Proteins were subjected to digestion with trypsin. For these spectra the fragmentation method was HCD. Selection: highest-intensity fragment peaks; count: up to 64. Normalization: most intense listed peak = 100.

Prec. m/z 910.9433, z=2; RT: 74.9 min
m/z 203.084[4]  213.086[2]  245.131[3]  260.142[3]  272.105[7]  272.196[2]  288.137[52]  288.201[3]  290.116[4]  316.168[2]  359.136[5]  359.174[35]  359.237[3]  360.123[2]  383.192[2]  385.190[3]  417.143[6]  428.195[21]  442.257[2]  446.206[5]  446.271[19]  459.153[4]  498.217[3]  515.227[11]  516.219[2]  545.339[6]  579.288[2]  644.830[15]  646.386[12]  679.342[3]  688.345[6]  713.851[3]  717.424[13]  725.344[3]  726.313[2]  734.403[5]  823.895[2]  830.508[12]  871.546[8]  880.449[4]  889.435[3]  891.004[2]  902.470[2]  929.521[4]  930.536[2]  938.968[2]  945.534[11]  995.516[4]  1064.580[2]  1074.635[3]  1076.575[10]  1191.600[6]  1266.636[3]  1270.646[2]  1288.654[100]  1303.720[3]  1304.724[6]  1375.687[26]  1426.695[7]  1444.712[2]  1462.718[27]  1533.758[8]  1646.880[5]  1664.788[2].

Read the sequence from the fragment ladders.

Converting the precursor at m/z 910.9433 (2+) to neutral mass gives 1819.872 Da.

y ladder, starting at 19.018 for water plus a proton, read from the C-terminus:
y2 288.201: +269.183 = maybe L/I + R; order not shown
y3 359.237: +71.036 = A
y4 446.271: +87.034 = S
y5 545.339: +99.068 = V
y6 646.386: +101.047 = T
y7 717.424: +71.038 = A
y8 830.508: +113.084 = L/I
y9 945.534: +115.026 = D
y10 1076.575: +131.041 = M
y11 1191.600: +115.025 = D
y12 1288.654: +97.054 = P
y13 1375.687: +87.033 = S
y14 1462.718: +87.031 = S
y15 1533.758: +71.040 = A
y16 1664.788: +131.030 = M
The whole peptide (MH+) lies 156.09 above the last y ion, matching maybe R, or G + V; order not shown

The b series goes from the N-terminus, and its starting value is a proton (1.007):
b2 288.137: +287.130 = maybe M + R, or T + W; order not shown
b3 359.174: +71.037 = A
b4 446.206: +87.032 = S

Combined: {156.09}MASSPDMDLATVSA{269.183}. These steps give only the mass of each gap. L stands for leucine or isoleucine, which have the same mass.

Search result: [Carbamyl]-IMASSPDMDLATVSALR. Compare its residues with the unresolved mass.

156.09 Da is [Carbamyl]-I, whose residues add up to 156.090.
269.183 Da is LR, whose residues add up to 269.185.
Total: 1819.881 Da calculated, 1819.872 Da from the precursor.

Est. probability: 99%
Fragment matches:
| m/z | ion |
|---|---|
| 1288.654 | y12 |
| 288.137 | b2 |
| 359.174 | b3 |
| 1462.718 | y14 |
| 1375.687 | y13 |
| 428.195 | b4-H2O |
| 446.271 | y4 |
| 644.830 | y12++ |
| 717.424 | y7 |
| 646.386 | y6 |
| 830.508 | y8 |
| 515.227 | b5-H2O |
| 945.534 | y9 |
| 1076.575 | y10 |
| 1533.758 | y15 |
| 272.105 | internal MAS-H2O |
| 1191.600 | y11 |
| 545.339 | y5 |
| 688.345 | y13++ |
| 446.206 | b4 |
| 203.084 | internal MA |
| 290.116 | internal MAS |
| 459.153 | internal PDMD |
| 359.237 | y3 |
| 260.142 | a2 |
| 679.342 | y13-H2O++ |
| 288.201 | y2 |
| 823.895 | y16-H2O++ |
| 1664.788 | y16 |
| 1270.646 | y12-H2O |
| 1444.712 | y14-H2O |
| 213.086 | internal PD |